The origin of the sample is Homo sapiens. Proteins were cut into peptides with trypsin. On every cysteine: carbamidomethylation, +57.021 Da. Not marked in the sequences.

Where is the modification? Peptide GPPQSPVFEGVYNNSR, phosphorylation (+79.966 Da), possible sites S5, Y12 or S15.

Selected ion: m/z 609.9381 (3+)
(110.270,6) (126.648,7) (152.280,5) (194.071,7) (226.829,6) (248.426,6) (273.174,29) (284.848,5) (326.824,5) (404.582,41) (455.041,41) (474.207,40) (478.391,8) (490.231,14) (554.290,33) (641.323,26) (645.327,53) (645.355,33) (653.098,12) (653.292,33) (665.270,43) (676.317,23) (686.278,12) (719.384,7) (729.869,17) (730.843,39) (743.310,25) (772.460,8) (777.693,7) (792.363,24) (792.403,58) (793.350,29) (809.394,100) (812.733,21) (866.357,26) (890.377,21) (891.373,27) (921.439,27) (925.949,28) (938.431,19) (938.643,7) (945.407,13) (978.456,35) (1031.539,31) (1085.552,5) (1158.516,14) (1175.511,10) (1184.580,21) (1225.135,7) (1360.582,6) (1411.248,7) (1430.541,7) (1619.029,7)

The observation of y11^2+ at 641.323, y5 at 653.292 and y7 at 809.394 is consistent with S5 and inconsistent with Y12. The fragment evidence, y11^2+ at 641.323, y5 at 653.292 and y7 at 809.394, agrees with S5 but not with S15. S5 is the modified position, so the peptide reads GPPQS[Phospho]PVFEGVYNNSR.

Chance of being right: 99%
Fragment ions: 490.23 y4, 641.32 y11^2+, 645.33 b7-H3PO4, 653.29 y5, 743.31 b7, 792.36 y7-NH3, 792.40 b8-H3PO4, 809.39 y7, 890.38 b8, 921.44 b9-H3PO4, 938.43 y8, 978.46 b10-H3PO4, 1175.51 b11, 1184.58 y10